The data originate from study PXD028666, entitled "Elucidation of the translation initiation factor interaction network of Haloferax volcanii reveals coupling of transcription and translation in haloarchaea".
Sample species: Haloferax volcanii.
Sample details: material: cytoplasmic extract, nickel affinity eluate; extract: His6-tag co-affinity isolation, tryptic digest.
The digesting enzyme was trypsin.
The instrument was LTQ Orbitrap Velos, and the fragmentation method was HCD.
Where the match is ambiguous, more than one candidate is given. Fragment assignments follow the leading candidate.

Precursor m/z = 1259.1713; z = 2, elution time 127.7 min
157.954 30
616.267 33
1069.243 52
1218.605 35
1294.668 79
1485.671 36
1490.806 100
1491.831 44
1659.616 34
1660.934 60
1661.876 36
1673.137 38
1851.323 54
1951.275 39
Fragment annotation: 1294.668 y12; 1490.806 y14; 1660.934 y16
Assignment: GASLGELTGAGLPVPPGFVVTASTYR, 0.60
Observed mass: 2516.328 Da